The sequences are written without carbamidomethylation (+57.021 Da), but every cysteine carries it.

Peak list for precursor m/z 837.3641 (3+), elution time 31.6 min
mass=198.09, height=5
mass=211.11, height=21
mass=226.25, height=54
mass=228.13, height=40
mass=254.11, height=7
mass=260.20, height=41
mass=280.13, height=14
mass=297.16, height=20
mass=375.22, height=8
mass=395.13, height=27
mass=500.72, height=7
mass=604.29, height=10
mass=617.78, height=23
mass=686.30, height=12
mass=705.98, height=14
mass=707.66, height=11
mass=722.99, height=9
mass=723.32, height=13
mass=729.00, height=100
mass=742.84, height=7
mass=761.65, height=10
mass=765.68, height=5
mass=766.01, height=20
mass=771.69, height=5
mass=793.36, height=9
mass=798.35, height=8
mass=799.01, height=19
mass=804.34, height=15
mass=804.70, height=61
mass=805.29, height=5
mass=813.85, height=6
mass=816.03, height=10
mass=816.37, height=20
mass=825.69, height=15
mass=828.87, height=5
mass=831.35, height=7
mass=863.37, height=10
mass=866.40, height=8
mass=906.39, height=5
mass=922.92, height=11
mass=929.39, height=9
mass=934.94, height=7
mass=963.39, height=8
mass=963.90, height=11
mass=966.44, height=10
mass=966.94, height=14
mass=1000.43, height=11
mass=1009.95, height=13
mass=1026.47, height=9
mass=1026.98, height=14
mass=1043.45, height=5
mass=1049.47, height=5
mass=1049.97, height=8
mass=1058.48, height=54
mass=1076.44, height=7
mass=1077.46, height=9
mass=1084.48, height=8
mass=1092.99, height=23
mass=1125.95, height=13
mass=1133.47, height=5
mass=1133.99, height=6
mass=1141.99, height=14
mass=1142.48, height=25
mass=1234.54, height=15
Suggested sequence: VQS(+79.97)PSSNM(+15.99)VIHPHHSGDNDDIK (99%)
Mods: phosphorylation on S3 and oxidation on M8
Chemical formula: C100H157N32O40PS
Calculated mass: 2509.0693 Da
Error: +0.5 ppm
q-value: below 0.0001
Precursor neutral mass: 2509.070 Da
Order taken from the database: N7-V9, P12-H13, S15-D17, N18-D19, I21-K22
Explained peaks:
mass=198.09, height=5 unknown
mass=211.11, height=21 b(2)-NH3
mass=226.25, height=54 unknown
mass=228.13, height=40 b(2)
mass=254.11, height=7 unknown
mass=260.20, height=41 y(2)
mass=280.13, height=14 unknown
mass=297.16, height=20 b(3)-H3PO4
mass=375.22, height=8 y(3)
mass=395.13, height=27 b(3)
mass=500.72, height=7 y(9)^2+
mass=604.29, height=10 y(5)
mass=617.78, height=23 y(11)^2+
mass=686.30, height=12 y(12)^2+
mass=705.98, height=14 y(19)^3+
mass=707.66, height=11 unknown
mass=722.99, height=9 unknown
mass=723.32, height=13 unknown
mass=729.00, height=100 unknown
mass=742.84, height=7 y(13)^2+
mass=761.65, height=10 y(20)^3+
mass=765.68, height=5 unknown
mass=766.01, height=20 unknown
mass=771.69, height=5 unknown
mass=793.36, height=9 unknown
mass=798.35, height=8 unknown
mass=799.01, height=19 unknown
mass=804.34, height=15 y(21)^3+
mass=804.70, height=61 p-H3PO4^3+
mass=805.29, height=5 unknown
mass=813.85, height=6 unknown
mass=816.03, height=10 p-CH4SO^3+
mass=816.37, height=20 p-CH4SO^3+ isotope
mass=825.69, height=15 unknown
mass=828.87, height=5 unknown
mass=831.35, height=7 p-H2O^3+
mass=863.37, height=10 y(8)
mass=866.40, height=8 unknown
mass=906.39, height=5 unknown
mass=922.92, height=11 y(16)^2+
mass=929.39, height=9 unknown
mass=934.94, height=7 unknown
mass=963.39, height=8 unknown
mass=963.90, height=11 unknown
mass=966.44, height=10 y(17)^2+
mass=966.94, height=14 y(17)^2+ isotope
mass=1000.43, height=11 y(9)
mass=1009.95, height=13 y(18)^2+
mass=1026.47, height=9 y(19)-CH4SO^2+
mass=1026.98, height=14 y(19)-CH4SO^2+ isotope
mass=1043.45, height=5 unknown
mass=1049.47, height=5 y(19)-H2O^2+
mass=1049.97, height=8 y(19)-NH3^2+
mass=1058.48, height=54 y(19)^2+
mass=1076.44, height=7 unknown
mass=1077.46, height=9 unknown
mass=1084.48, height=8 unknown
mass=1092.99, height=23 y(20)-H3PO4^2+
mass=1125.95, height=13 b(20)^2+
mass=1133.47, height=5 y(20)-NH3^2+
mass=1133.99, height=6 unknown
mass=1141.99, height=14 y(20)^2+
mass=1142.48, height=25 y(20)^2+ isotope
mass=1234.54, height=15 y(11)

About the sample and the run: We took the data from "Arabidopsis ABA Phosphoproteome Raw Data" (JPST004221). The sample originates from Arabidopsis thaliana. Recorded for this sample: strain: Col-0; genotype: wild type; material: root; treatment: abscisic acid (ABA); dose: 50 µM; time: 0 min; extract: phosphopeptide enrichment (HAMMOC). Enzyme: trypsin. Data were collected with HCD fragmentation on Q Exactive.